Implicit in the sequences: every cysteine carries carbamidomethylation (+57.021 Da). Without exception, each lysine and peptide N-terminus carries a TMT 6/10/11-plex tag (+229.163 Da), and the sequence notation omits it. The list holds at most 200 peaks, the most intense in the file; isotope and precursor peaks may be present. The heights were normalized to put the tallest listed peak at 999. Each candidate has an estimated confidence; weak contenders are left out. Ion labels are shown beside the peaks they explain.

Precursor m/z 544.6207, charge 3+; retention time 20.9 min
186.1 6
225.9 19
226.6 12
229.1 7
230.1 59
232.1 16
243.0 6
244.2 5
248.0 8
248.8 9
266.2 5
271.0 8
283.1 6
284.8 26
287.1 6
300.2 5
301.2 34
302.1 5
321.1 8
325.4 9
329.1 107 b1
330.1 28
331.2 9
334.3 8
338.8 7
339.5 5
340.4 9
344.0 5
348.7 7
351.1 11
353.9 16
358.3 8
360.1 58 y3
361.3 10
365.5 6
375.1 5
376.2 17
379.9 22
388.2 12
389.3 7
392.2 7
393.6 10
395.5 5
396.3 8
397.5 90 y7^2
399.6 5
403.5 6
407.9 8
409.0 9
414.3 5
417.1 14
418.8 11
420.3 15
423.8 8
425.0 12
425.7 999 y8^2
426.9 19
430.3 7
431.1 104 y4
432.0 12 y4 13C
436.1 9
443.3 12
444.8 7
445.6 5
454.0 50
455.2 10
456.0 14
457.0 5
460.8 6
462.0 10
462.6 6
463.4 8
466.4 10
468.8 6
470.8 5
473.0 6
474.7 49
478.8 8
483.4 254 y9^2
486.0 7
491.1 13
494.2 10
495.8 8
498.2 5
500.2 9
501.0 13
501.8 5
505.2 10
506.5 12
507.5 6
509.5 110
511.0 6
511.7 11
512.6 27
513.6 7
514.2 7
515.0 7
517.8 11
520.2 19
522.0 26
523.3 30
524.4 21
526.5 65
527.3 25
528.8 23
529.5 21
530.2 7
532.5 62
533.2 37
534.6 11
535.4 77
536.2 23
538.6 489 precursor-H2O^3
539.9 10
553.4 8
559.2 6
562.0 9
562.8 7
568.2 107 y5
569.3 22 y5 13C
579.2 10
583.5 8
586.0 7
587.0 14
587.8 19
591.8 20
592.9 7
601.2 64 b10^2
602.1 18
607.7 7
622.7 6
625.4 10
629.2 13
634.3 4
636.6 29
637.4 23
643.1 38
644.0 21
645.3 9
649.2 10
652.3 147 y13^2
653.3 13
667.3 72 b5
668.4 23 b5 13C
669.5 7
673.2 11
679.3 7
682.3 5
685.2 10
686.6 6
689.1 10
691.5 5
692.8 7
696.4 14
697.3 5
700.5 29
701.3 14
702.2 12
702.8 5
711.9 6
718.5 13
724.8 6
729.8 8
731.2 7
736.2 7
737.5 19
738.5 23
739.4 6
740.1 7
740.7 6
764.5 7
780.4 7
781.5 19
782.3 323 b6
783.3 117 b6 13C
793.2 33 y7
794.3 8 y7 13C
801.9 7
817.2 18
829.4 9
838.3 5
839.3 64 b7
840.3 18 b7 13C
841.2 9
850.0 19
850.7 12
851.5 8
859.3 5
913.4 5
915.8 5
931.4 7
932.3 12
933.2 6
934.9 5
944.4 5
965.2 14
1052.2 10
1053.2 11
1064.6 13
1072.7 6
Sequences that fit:
  VPGPSN[+0.9840]GPQHAQGR (confidence 99%)
Modifications: deamidation on N6
Chemical formula: C66[13C]4H111N22[15N]O22
Calculated monoisotopic mass: 1630.8379 Da
Share of listed intensity explained: 57%
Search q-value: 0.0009
Residues whose order the peaks leave open: P2-S5, P8-Q9, Q12-R14

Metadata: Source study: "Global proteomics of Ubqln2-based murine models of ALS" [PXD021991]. Species listed for the study: Homo sapiens and Mus musculus. Recorded for this sample: material: hippocampus; tmt channels: Ubqln2 knockout and wild type littermates mixed; method: TMT10-plex SPS-MS3, Orbitrap Fusion; fraction: 11. The protein sample was treated with trypsin for digestion. Ions fragmented via CID. Fragments were measured at unit resolution, so match them within 0.5 m/z.